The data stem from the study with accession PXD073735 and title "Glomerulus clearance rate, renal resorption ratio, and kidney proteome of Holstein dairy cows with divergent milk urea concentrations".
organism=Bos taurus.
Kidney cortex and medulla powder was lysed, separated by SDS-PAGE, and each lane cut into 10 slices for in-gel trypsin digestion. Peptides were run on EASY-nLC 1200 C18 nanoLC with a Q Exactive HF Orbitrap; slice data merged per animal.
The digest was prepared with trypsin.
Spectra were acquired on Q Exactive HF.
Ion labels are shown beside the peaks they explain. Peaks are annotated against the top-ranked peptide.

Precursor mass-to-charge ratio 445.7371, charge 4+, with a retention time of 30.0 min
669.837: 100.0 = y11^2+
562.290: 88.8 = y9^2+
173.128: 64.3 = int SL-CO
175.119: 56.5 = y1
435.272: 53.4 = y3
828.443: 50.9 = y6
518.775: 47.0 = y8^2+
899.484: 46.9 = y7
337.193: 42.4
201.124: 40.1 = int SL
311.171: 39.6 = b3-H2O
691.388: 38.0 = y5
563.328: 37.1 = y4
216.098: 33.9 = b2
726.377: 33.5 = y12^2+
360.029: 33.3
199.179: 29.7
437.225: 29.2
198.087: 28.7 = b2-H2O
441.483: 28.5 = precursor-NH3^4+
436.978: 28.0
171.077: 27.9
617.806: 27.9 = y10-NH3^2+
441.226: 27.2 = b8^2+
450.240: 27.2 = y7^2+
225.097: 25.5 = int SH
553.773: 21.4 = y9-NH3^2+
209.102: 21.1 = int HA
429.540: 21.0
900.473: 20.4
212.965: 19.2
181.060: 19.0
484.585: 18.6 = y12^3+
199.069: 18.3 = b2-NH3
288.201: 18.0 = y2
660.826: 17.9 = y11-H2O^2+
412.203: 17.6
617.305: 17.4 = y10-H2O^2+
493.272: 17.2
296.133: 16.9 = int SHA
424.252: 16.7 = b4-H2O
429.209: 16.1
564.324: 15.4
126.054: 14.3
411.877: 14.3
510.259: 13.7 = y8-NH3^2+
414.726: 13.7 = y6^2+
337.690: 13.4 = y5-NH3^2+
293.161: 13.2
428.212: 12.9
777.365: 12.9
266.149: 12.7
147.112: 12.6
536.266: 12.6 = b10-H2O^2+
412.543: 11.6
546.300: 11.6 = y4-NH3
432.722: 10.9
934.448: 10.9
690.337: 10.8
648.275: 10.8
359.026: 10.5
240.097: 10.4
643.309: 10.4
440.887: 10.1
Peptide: QSLLSQSHAHQQFLR (confidence 0.99)
Molecular formula: C77H122N26O23
Calculated monoisotopic mass: 1778.9176 Da
Precursor error: +0.9 ppm
Explained intensity: 68%
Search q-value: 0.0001
Protein match: Spectrin beta chain (SPTBN1, A0A3Q1MXU7)
Protein's organism: Bos taurus
Precursor neutral mass: 1778.919 Da